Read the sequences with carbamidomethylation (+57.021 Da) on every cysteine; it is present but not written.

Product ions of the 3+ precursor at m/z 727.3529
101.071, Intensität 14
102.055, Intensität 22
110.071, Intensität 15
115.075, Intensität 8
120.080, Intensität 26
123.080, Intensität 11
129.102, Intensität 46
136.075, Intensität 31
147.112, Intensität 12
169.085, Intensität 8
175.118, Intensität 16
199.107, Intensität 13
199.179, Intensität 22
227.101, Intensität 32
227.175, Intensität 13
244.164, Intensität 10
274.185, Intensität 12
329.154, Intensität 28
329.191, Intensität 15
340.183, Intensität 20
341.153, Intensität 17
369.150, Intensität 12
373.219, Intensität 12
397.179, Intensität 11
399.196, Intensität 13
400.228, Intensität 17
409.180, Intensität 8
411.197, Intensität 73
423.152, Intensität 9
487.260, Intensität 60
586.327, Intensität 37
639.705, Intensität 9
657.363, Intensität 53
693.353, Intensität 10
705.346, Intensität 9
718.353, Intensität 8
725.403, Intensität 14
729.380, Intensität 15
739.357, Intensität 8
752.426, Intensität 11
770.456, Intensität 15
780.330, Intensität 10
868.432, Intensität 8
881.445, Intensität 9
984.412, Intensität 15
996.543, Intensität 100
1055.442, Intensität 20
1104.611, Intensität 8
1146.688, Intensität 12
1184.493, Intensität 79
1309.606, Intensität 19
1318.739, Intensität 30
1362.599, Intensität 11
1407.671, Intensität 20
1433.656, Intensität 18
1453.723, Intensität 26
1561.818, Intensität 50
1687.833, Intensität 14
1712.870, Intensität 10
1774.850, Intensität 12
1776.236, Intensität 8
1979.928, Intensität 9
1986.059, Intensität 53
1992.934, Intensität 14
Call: RAFM(ox)EEFGAEPELAVSAPGR, high, 99%
Formula: C95H146N26O31S
Calculated monoisotopic mass: 2179.0368 Da
Precursor error: +0.0 ppm
Explained intensity: 38%
Cleavages seen: 11 of 19
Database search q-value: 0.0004
From protein: Galactokinase (Galk1, Q9R0N0)
Position in protein: 18-37
Protein's organism: Mus musculus
Precursor neutral mass: 2179.037 Da
Fragment ions: 996.54 is y(10) | 1184.49 is b(10) | 487.26 is y(5) | 657.36 is y(7) | 586.33 is y(6) | 120.08 is imm F | 102.06 is imm E | 340.18 is int PEL | 1055.44 is b(9) | 400.23 is y(4) | 175.12 is y(1) | 329.19 is y(3) | 770.46 is y(8) | 984.41 is b(8) | 752.43 is y(8)-18 | 780.33 is b(6)

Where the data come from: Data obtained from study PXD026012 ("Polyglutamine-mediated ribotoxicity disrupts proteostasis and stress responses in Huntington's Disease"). The study's record names Homo sapiens and Mus musculus. The peptides come from proteins digested with trypsin. Note that fragments of known charge are reported as if singly charged.